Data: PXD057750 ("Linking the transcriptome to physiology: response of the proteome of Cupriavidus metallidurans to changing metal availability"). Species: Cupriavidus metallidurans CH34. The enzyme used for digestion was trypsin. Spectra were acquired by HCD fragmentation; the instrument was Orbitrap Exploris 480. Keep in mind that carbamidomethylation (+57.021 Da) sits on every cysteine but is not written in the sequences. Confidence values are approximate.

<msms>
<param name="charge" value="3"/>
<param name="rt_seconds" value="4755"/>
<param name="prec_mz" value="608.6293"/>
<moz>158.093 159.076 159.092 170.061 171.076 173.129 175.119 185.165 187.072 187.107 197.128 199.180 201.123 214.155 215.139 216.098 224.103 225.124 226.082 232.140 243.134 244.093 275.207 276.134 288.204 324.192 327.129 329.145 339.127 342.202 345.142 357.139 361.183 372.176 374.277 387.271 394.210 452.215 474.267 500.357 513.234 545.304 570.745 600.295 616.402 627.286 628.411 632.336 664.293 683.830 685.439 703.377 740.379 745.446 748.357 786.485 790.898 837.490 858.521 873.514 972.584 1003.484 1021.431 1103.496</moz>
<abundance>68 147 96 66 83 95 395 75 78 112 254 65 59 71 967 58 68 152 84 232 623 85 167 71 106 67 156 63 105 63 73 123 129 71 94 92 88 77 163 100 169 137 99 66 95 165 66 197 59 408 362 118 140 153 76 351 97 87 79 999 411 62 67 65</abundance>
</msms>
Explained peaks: y1 +R (175.119), y2 +G (232.140), y3 +E (361.183), y4 +I (474.267), y5 +A (545.304), y6 +S (632.336), y7 +A (703.377), y11 (1003.484), y12++ +D(+21.98) (570.745), y13++ +I (627.286), y14++ +I (683.830), y15++ +I (740.379), y16++ +T (790.898), b2 +EN (244.093), b3 +T (345.142), y1-NH3 (158.093), b2-H2O (226.082), b3-H2O (327.129), b11-H2O (1103.496), a2 (216.098)
Best candidate: ENTIIIDGAGDASAIEGR with a sodium ion in place of a proton (+21.982 Da); the site is not settled, 90%
Source protein: Chaperonin GroEL (groEL, Q1LQS4) | Species: Cupriavidus metallidurans